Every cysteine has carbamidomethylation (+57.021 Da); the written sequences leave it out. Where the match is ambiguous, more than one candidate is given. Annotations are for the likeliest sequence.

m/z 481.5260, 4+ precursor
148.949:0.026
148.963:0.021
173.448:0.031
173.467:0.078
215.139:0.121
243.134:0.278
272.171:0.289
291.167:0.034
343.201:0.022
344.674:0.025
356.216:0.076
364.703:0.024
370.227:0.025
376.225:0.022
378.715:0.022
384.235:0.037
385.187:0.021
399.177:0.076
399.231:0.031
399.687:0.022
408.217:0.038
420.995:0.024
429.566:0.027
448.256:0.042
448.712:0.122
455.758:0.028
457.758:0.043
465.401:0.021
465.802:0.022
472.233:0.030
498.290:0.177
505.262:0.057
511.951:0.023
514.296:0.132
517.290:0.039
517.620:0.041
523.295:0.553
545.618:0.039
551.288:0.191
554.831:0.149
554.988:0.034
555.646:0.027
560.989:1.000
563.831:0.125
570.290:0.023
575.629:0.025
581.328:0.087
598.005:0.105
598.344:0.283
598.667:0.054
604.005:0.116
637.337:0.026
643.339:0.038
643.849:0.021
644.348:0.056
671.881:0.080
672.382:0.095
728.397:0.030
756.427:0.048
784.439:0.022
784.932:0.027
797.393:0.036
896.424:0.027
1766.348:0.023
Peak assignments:
m/z 384.235: y6++
m/z 498.290: y8++ +VE
m/z 554.831: y9++ +I
m/z 370.227: y9+++
m/z 598.344: y10++ +S
m/z 399.231: y10+++
m/z 671.881: y11++ +F
m/z 448.256: y11+++
m/z 784.439: y13++ +PQ
m/z 523.295: y13+++
m/z 560.989: y14+++ +L
m/z 420.995: y14++++
m/z 604.005: y15+++ +E
m/z 243.134: b2 +IE
m/z 356.216: b3 +L
m/z 581.328: b5 +PQ
m/z 728.397: b6 +F
m/z 215.139: a2
m/z 672.382: y11++ M+1
Interpretation: IELPQFSIVEHRLVSR
P(correct): 99%
Molecular formula: C87H143N25O24
Monoisotopic mass: 1922.0738 Da
Explained intensity: 59%
Bond coverage: 8 of 15
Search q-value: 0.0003
Protein: Gamma-aminobutyric acid receptor subunit beta-3 (Gabrb3, P63080)
Protein's organism: Mus musculus
Neutral mass: 1922.075 Da

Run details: Organism of origin: Mus musculus. Recorded for this sample: run type: fraction series; strain: C57BL/6; material: hippocampus; extract: synaptosome fraction; treatment: DSSO cross-linking; fraction: SCX fraction 19. Digestion protease: trypsin. Fragment spectra were generated by CID and measured on LTQ Orbitrap Elite.